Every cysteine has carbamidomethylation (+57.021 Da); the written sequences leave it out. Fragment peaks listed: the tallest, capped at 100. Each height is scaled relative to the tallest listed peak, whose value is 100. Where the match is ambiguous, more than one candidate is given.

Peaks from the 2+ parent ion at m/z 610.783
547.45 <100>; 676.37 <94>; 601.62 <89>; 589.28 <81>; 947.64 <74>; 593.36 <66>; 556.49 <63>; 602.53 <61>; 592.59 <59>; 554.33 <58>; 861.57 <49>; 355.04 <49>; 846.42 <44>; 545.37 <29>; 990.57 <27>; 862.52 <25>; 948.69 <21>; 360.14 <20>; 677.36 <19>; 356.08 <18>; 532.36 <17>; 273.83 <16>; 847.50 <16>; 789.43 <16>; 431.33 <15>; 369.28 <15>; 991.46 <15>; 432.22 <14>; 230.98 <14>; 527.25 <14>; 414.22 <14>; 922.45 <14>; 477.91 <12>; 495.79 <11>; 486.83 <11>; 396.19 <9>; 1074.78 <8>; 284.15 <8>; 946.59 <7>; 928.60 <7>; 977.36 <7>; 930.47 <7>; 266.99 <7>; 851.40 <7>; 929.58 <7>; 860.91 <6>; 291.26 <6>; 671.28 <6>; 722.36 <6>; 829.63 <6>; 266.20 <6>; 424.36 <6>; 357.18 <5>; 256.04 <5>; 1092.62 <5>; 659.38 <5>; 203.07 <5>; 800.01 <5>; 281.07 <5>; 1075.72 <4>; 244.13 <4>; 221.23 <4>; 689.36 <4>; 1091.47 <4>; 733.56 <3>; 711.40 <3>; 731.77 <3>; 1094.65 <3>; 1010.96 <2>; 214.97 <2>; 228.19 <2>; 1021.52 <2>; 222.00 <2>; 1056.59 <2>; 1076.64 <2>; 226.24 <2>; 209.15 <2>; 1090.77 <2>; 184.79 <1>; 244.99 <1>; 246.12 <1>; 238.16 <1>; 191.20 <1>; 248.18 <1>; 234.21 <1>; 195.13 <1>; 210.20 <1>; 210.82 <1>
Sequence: [Acetyl]-ACTGLSGPGSGSK
How sure: 70%
Precursor neutral mass: 1219.551 Da
Matched peaks:
234.21,y2
291.26,y3
532.36,y6
589.28,y7
676.37,y8
789.43,y9
846.42,y10
947.64,y11
554.33,y12++
545.37,b5
689.36,b7
360.14,y4-H2O
659.38,y8-NH3
256.04,b2-H2O
414.22,b4-H2O
527.25,b5-H2O
671.28,b7-H2O
601.62,precursor-H2O++
677.36,y8 M+1
847.50,y10 M+1
948.69,y11 M+1

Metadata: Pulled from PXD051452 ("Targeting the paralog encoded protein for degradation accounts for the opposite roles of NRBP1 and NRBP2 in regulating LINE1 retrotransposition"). Species of origin: Homo sapiens. Conditions of this sample: strain: MCF-7; material: cells; extract: immunoprecipitate, in-gel trypsin digest. Enzyme: trypsin. MS2 resolution: low (0.5 m/z tolerance).